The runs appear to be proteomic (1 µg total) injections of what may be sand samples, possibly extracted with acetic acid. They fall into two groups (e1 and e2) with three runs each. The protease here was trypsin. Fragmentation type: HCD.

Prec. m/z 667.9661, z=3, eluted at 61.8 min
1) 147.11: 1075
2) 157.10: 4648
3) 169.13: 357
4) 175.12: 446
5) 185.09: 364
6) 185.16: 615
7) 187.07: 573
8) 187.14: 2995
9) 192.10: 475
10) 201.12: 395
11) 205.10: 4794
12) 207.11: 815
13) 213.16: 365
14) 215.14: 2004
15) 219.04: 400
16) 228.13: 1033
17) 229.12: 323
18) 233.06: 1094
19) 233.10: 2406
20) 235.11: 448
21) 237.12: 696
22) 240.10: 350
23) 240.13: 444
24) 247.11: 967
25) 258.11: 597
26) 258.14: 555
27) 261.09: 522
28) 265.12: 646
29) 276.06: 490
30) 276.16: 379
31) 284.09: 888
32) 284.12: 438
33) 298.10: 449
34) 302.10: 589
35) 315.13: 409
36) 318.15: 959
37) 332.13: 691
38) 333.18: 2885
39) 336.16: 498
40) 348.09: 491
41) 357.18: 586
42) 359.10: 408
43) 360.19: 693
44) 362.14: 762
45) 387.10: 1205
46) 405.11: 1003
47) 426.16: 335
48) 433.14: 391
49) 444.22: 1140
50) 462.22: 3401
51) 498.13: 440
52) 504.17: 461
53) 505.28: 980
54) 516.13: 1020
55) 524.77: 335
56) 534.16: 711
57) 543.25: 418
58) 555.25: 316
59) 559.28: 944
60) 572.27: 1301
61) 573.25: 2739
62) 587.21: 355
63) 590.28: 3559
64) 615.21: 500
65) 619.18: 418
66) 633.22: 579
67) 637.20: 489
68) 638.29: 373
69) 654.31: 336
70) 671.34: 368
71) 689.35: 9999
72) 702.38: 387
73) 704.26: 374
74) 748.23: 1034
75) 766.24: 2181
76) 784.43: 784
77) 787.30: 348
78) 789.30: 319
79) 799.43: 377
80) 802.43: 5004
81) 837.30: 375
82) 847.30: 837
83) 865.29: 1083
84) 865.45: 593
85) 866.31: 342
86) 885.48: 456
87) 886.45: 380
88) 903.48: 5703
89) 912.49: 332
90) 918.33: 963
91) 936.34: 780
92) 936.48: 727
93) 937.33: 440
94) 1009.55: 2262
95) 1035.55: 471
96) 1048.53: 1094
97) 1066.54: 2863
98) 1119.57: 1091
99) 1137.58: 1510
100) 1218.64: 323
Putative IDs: {"TMEGDCEVAYTIVQEGEK": "99%"}
Modified residues: none | Monoisotopic mass: 2000.8707 Da | Precursor neutral mass: 2000.876 Da | Residues whose order the peaks leave open: T1-M2, G4-C6
Assignments: 689.35 [y6] | 903.48 [y8] | 802.43 [y7] | 205.10 [a2] | 590.28 [y5] | 462.22 [y4] | 187.14 [internal TI-CO] | 333.18 [y3] | 1066.54 [y9] | 573.25 [y5-NH3] | 233.10 [b2] | 766.24 [b7] | 215.14 [internal TI] | 1137.58 [y10] | 572.27 [y5-H2O] | 1048.53 [y9-H2O] | 233.06 [internal CE] | 1119.57 [y10-H2O] | 147.11 [y1] | 748.23 [b7-H2O] | 228.13 [internal VQ] | 405.11 [internal EGDC] | 247.11 [internal YT-H2O] | 918.33 [b9-H2O] | 318.15 [internal AYT-H2O] | 284.09 [internal EGD-H2O] | 847.30 [b8-H2O] | 207.11 [internal AY-CO] | 936.34 [b9] | 362.14 [b3] | 237.12 [internal YT-CO] | 332.13 [internal CEV] | 265.12 [internal YT] | 185.16 [internal IV-CO] | 258.11 [internal QE] | 302.10 [internal EGD] | 357.18 [internal VQE] | 187.07 [internal EG] | 258.14 [y2-H2O] | 261.09 [internal ME] | 336.16 [internal AYT] | 348.09 [internal DCE] | 276.06 [internal GDC] | 637.20 [b6] | 885.48 [y8-H2O] | 235.11 [internal AY] | 619.18 [b6-H2O] | 315.13 [internal QEG] | 219.04 [internal DC] | 201.12 [internal EV-CO] | 433.14 [internal MEGD] | 886.45 [y8-NH3] | 276.16 [y2] | 671.34 [y6-H2O] | 213.16 [internal IV] | 240.10 [internal QE-H2O] | 524.77 [y9-H2O^2+] | 1218.64 [y11-H2O] | 229.12 [internal EV]